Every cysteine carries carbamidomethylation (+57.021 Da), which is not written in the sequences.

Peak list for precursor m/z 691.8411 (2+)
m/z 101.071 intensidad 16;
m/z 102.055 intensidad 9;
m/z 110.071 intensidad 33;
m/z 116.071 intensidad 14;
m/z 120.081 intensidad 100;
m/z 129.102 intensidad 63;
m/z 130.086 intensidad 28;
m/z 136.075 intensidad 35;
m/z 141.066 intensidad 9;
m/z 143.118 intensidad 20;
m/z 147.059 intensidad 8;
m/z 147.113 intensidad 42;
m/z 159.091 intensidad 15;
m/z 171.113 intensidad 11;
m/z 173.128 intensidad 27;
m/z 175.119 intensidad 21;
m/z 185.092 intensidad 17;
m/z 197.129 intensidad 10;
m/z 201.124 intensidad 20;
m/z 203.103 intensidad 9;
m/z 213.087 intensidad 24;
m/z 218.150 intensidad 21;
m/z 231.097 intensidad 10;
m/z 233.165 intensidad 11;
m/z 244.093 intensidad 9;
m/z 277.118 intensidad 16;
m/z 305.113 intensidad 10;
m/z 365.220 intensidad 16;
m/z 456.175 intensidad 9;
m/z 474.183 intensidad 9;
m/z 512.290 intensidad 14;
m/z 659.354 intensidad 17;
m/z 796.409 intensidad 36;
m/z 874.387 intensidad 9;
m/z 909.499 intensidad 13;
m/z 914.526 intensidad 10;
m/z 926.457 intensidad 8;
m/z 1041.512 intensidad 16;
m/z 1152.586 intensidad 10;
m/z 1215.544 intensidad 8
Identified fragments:
imm(Q) 101.071
imm(H) 110.071
a1 116.071
imm(F) 120.081
y1-18 129.102
y1-17 130.086
y1 147.113
y2-17 201.124
a2 203.103
b2-18 213.087
y2 218.150
b2 231.097
DQ internal 244.093
y3 365.220
b4-18 456.175
b4 474.183
y4 512.290
y5 659.354
y6 796.409
y7 909.499
y9 1152.586
Match: (+42.01)-TSDQIHFFFAK (0.85)
Modifications: acetylation on the N-terminus
Chemical formula: C66H91N15O18
Precursor error: +0.7 ppm
Cleavages seen: 8 of 10
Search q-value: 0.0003
Residues the ladder does not order: T1-S2, D3-Q4

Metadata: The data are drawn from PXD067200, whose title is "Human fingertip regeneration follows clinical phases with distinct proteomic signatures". Sample: Homo sapiens. The proteins underwent trypsin digestion. The measurements were made on Q Exactive HF.